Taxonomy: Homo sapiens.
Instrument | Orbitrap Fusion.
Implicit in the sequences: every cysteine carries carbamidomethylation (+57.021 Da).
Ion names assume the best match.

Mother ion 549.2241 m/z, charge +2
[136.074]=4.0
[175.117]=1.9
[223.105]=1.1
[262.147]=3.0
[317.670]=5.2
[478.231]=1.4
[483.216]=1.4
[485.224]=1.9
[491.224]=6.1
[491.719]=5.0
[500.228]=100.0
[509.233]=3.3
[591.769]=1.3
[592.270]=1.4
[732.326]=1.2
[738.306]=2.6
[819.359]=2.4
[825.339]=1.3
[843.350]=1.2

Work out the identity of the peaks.
175.117 → y1 +R
262.147 → y2 +S
732.326 → y5 +RFS(+79.97)
478.231 → y4-98
317.670 → y5-98^2+
738.306 → b6-98
825.339 → b7-98
223.105 → a2
500.228 → parent-98^2+
136.074 → immonium Y

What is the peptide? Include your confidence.
1. YSDRFS(+79.97)SR: probable, 90%
2. YSDRFSS(+79.97)R: outside chance, 5%
Same sequence; the site is what is uncertain.

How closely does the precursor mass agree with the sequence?
Taking 549.2242 as the calculated m/z, the error equals -0.2 ppm.